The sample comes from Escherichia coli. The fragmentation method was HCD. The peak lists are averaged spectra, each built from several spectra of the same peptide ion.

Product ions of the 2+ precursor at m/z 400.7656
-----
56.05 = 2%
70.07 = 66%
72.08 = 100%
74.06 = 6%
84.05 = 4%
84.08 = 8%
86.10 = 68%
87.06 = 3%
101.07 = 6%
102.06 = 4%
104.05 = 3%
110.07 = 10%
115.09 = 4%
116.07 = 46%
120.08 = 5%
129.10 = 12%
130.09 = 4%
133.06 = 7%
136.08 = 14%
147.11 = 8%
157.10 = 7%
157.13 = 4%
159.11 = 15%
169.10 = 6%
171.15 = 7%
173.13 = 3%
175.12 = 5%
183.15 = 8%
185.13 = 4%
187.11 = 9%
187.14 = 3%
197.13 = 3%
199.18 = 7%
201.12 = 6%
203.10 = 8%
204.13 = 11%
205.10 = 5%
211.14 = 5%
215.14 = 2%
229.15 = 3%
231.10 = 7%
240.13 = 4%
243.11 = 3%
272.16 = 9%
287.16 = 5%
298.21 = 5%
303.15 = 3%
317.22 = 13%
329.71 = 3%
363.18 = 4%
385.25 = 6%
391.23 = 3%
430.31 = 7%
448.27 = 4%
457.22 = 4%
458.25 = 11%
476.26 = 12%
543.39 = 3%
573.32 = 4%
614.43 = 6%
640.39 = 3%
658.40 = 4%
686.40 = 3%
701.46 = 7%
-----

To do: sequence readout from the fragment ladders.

Given a precursor m/z of 400.7656 and a charge of 2+, the neutral mass equals 799.517 Da.

y ions in order from the C-terminus, measured from water plus a proton (19.018):
y1 147.11: +128.09 = K
y2 204.13: +57.02 = G
y3 317.22: +113.09 = L/I
y4 430.31: +113.09 = L/I
y5 543.39: +113.08 = L/I
y6 614.43: +71.04 = A
y7 701.46: +87.03 = S
Remainder from the last y ion to MH+: 99.06 = V

The matching sequence is VSAIILGK, which has a calculated mass of 799.517 Da. The steps do not tell L from I, so the letters chosen there are not shown by the ladders.

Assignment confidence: confident
Annotation: {"imm V": 72.08, "imm L/I": 86.10, "a2": 159.11, "y3": 317.22, "y1-H2O": 129.10, "y2": 204.13, "b2": 187.11, "internal SAI": 272.16, "imm K-NH3": 84.08, "y1": 147.11, "y7": 701.46, "y4": 430.31, "internal SAII": 385.25, "b2-H2O": 169.10, "y6": 614.43, "internal AII": 298.21, "y1-NH3": 130.09, "internal AI": 185.13, "internal AI-CO": 157.13, "b3-H2O": 240.13, "y5": 543.39}